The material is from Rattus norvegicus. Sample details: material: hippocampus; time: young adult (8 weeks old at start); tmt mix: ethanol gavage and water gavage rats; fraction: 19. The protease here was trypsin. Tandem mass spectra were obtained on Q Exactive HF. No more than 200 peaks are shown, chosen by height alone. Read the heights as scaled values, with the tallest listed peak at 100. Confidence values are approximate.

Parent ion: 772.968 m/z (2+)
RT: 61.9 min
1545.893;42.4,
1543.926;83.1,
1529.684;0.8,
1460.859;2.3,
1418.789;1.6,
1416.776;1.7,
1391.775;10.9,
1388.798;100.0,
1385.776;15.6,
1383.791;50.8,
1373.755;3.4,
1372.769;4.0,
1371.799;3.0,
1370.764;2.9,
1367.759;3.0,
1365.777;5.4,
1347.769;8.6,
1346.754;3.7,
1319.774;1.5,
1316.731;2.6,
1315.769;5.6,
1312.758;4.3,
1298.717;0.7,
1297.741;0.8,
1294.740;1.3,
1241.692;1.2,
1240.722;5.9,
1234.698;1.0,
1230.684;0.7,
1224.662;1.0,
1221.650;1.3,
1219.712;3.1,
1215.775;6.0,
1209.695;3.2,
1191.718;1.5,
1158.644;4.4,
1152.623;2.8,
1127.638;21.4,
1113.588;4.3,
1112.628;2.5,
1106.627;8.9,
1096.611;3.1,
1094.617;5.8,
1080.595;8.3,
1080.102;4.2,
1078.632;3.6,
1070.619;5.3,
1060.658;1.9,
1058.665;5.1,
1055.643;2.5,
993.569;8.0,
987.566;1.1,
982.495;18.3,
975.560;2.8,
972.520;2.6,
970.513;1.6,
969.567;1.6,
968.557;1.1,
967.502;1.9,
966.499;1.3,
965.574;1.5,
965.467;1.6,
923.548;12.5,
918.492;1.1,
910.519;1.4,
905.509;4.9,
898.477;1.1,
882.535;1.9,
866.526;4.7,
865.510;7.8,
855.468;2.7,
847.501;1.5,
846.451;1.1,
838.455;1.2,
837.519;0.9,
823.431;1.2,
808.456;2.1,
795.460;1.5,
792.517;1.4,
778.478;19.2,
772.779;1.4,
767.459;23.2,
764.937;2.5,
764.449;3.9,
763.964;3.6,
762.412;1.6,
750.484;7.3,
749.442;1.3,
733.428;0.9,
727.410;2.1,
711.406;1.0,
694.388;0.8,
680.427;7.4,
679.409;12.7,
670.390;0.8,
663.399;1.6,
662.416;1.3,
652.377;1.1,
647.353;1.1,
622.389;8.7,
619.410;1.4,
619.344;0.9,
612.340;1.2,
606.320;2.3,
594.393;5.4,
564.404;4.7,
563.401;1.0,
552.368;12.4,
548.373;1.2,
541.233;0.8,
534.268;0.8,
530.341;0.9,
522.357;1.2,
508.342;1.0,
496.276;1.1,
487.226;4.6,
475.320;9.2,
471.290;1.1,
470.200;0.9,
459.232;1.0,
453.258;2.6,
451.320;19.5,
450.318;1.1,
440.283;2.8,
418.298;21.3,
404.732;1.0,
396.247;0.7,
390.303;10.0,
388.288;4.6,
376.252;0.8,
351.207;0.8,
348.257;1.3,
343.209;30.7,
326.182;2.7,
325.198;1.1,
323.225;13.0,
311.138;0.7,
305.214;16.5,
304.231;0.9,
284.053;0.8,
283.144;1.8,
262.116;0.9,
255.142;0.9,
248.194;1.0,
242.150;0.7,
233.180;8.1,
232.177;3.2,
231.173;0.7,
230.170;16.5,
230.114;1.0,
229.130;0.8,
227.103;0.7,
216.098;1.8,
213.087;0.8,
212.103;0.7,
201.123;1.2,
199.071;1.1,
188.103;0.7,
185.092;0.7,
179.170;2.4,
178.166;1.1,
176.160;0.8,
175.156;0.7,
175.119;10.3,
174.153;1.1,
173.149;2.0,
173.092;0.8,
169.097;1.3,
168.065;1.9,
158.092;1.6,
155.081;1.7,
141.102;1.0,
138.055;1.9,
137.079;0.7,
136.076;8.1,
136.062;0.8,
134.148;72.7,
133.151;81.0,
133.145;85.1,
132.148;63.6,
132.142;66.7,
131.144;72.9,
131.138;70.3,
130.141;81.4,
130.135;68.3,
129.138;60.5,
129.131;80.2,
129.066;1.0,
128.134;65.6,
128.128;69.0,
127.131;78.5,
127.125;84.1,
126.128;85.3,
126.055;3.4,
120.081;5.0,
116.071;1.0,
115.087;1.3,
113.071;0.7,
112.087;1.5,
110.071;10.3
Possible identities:
1. [+304.2071]-LGFGVSQTK[+304.2071] 99%
Mods: a TMTpro tag on the N-terminus and a TMTpro tag on K9; Molecular formula: C58[13C]14H119N13[15N]4O19; Explained intensity: 68%; Stretches of unproven order: none
Peaks accounted for:
451.32  y(1) +K[+304.2071]
552.37  y(2) +T
680.43  y(3) +Q
767.46  y(4) +S
866.53  y(5) +V
923.55  y(6) +G
1070.62  y(7) +F
1127.64  y(8) +G
418.30  b(1) +[+304.2071]-L
475.32  b(2) +G
622.39  b(3) +F
679.41  b(4) +G
778.48  b(5) +V
865.51  b(6) +S
993.57  b(7) +Q
1094.62  b(8) +T
662.42  y(3)-H2O
663.40  y(3)-NH3
749.44  y(4)-H2O
847.50  b(6)-H2O
975.56  b(7)-H2O
390.30  a(1)
594.39  a(3)
750.48  a(5)
837.52  a(6)
965.57  a(7)
763.96  p-H2O++
764.45  p-NH3++
120.08  imm. F
305.21  tag ion
126.13  tag reporter
127.13  tag reporter
127.13  tag reporter
128.13  tag reporter
128.13  tag reporter
129.13  tag reporter
129.14  tag reporter
130.14  tag reporter
130.14  tag reporter
131.14  tag reporter
131.14  tag reporter
132.14  tag reporter
132.15  tag reporter
133.15  tag reporter
133.15  tag reporter
134.15  tag reporter